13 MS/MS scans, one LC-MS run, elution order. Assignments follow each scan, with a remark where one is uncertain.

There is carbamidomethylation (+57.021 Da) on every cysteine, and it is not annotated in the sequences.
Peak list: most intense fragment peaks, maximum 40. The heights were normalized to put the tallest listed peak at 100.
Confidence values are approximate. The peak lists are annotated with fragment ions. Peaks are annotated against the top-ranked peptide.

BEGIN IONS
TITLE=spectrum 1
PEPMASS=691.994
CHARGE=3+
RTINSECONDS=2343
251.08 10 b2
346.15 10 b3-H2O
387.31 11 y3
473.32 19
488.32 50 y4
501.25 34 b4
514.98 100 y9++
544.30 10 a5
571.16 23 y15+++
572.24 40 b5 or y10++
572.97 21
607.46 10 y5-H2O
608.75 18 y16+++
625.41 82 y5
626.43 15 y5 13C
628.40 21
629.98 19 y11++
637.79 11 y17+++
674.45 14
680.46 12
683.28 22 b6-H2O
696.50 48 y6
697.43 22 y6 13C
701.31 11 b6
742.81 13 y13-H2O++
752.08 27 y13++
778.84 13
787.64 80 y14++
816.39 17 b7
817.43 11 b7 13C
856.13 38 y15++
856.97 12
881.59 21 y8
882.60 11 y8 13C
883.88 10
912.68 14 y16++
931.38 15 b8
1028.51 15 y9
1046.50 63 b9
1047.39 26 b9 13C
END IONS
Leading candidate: YSLHAEDDDFGQAHTLVR [99%]
Modified residues: none | Taxon: Cutibacterium granulosum

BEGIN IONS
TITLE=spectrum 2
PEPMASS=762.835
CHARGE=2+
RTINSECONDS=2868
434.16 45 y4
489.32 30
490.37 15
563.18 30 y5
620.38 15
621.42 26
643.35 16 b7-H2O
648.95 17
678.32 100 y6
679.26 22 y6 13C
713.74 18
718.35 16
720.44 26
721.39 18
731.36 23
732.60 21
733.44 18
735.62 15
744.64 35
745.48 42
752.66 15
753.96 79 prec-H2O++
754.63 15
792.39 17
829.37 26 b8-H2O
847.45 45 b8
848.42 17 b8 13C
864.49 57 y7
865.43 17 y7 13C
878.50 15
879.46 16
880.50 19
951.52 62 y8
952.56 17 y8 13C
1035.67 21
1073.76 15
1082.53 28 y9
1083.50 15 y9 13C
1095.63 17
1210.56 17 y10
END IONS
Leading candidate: GLSGQMSWN[Deamidated]EGAMR [98%]
Modified residues: deamidation on N9 | Taxon: Cutibacterium granulosum

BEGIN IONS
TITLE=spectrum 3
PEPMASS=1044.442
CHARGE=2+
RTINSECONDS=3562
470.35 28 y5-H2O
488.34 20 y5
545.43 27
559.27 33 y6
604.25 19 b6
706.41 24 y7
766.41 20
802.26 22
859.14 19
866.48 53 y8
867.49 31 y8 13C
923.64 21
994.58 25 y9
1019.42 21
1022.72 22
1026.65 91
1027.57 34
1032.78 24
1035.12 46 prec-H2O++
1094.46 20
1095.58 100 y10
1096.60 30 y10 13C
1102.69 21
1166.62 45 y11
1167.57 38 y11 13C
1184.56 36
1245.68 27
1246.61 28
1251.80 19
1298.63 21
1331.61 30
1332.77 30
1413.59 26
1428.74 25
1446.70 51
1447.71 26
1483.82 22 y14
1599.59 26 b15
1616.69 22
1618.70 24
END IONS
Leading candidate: DGSNVMADMATQCFAGNAAR via the M+1 peak [90%]
Modified residues: only the fixed ones | Taxon: Cutibacterium granulosum

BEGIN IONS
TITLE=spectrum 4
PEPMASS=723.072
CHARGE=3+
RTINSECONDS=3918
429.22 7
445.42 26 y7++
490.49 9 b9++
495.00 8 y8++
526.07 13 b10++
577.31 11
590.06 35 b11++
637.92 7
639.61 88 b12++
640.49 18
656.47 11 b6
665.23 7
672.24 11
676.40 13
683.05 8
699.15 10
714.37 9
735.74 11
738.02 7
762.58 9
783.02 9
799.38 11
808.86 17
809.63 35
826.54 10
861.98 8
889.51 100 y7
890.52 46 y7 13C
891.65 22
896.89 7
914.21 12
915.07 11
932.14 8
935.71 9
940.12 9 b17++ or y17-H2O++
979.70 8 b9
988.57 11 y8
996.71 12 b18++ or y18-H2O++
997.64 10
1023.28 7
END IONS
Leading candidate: RLGTEVPLLAQVPM[Oxidation]DIELR via the M+1 peak [90%]
Modified residues: oxidation on M14

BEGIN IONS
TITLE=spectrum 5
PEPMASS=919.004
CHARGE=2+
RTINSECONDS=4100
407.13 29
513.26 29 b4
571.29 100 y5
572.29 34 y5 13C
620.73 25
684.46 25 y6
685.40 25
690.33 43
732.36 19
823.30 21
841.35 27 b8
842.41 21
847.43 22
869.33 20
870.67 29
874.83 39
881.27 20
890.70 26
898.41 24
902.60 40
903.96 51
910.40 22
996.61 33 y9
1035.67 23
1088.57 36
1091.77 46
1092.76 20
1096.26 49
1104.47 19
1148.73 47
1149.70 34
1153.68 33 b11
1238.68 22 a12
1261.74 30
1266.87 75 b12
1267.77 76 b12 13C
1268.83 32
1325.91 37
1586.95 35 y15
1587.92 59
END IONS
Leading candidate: HIFN[Deamidated]SAAVAQLIPEGLR [40%]

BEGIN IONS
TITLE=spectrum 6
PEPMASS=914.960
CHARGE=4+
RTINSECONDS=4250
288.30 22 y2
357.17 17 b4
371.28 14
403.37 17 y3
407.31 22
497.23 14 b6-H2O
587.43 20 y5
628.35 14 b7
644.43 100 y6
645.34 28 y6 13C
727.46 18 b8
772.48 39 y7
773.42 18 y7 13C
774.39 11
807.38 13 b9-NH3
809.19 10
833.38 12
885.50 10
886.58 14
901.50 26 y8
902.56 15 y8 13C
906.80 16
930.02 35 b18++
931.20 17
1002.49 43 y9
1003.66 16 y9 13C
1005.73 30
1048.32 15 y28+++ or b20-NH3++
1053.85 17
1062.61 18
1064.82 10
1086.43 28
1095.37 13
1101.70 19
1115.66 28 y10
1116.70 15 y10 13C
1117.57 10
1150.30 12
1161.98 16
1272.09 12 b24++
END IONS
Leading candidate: N[Deamidated]GAISAIVPMVSHVDHTEHDAM[Oxidation]VIITEQGIADLR [50%] or N[Deamidated]GAISAIVPM[Oxidation]VSHVDHTEHDAMVIITEQGIADLR [35%]
The fragments leave the site open.
Taxon: Cutibacterium granulosum

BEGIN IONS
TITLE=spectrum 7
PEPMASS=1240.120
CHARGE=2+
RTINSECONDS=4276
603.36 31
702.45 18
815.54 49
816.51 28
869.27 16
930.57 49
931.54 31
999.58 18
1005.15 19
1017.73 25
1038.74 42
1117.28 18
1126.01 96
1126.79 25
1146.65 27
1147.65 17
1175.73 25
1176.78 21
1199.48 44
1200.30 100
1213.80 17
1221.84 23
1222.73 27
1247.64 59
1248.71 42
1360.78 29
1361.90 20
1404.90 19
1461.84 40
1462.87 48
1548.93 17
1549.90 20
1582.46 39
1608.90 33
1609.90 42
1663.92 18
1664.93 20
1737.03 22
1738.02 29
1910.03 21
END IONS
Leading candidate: no reliable match

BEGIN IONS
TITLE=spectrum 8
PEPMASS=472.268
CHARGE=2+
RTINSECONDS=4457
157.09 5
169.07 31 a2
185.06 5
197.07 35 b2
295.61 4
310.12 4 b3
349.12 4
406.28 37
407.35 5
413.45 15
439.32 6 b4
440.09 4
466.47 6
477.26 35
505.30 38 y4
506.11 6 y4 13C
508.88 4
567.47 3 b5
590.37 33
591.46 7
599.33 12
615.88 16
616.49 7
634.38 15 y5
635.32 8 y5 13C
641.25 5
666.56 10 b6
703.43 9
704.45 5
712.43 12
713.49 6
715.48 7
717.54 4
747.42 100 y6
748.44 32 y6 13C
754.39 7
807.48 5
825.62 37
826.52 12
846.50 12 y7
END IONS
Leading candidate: PVLEQVMK [99%]
Modified residues: none | Taxon: Cutibacterium granulosum

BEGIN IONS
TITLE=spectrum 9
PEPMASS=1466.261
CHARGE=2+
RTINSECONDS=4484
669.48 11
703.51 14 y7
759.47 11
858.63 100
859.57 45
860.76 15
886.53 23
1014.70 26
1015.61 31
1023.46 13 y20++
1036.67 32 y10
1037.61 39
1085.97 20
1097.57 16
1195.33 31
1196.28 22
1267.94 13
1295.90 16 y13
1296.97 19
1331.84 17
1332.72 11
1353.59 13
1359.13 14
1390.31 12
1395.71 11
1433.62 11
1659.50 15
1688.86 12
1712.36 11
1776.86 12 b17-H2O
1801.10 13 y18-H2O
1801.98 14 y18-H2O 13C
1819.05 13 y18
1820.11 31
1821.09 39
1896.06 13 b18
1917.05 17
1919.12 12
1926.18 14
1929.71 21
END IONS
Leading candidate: VDAEQ[Deamidated]PVFPEPEALLSATPHVLGLDGTK [30%] or VDAEQPVFPEPEALLSATPHVLGLDGTK via the M+1 peak [30%]
The 1 Da shift has two readings: isotope or deamidation.

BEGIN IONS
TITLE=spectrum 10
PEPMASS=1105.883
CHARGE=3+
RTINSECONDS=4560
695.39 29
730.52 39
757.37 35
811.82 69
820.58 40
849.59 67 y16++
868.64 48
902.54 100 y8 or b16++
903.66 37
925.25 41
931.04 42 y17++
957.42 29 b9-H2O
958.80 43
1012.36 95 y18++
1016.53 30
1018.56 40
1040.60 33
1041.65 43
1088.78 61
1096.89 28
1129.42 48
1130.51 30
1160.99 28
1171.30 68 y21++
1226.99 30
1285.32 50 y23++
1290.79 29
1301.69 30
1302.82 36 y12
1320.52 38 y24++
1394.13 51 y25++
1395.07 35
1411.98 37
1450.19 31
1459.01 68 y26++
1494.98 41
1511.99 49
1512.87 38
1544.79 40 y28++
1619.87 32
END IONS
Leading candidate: NLTAEFADLM[Oxidation]LGYYGKPIGDLN[Deamidated]PDIVEMAK [45%]

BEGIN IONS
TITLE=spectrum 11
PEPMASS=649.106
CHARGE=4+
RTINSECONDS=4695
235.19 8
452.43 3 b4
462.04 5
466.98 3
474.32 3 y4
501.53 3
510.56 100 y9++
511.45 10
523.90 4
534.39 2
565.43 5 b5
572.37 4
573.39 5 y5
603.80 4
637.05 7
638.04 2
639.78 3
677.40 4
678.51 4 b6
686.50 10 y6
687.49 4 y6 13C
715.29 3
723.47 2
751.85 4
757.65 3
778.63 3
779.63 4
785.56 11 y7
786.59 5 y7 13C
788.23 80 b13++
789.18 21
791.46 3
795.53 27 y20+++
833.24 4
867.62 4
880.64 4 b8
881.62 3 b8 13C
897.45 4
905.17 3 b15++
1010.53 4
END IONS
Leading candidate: PILQILSDWQQHDPHVLVEGLR [99%]
Modified residues: none | Taxon: Cutibacterium granulosum

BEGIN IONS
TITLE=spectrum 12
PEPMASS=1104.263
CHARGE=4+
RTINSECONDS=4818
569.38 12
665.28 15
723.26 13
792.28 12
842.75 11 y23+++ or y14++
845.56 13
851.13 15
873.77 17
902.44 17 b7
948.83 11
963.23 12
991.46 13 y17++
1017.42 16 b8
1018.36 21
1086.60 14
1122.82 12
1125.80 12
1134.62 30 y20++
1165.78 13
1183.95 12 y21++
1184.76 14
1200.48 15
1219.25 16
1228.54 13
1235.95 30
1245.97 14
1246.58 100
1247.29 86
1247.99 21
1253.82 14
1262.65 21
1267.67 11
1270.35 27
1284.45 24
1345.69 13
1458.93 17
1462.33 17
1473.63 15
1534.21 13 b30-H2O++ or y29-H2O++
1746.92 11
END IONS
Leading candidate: LADFEYYDPITTGDSSLSAVAQSIIAAEVGHQ[Deamidated]EMAMDYFR via the M+1 peak [45%] or LADFEYYDPITTGDSSLSAVAQ[Deamidated]SIIAAEVGHQEMAMDYFR via the M+1 peak [10%]

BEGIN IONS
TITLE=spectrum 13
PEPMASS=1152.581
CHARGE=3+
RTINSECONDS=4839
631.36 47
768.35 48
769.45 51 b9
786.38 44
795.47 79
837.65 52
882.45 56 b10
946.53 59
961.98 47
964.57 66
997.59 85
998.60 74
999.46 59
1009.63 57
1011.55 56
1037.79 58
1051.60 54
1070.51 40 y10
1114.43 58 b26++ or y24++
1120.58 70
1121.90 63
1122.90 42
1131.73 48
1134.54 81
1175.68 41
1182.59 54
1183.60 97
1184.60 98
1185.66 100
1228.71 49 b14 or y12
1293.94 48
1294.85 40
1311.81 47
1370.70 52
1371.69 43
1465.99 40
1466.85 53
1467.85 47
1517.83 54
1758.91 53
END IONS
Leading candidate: ASGAGNLVVLFGAATGGDGIGGASILASDSFATEGESK via the M+1 peak [30%]

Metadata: Sampled organism(s): Cutibacterium granulosum DSM 20700. Protease for the digest: trypsin. Fragmentation: CID; instrument: Orbitrap Fusion Lumos. Fragments were measured at unit resolution, so match them within 0.5 m/z.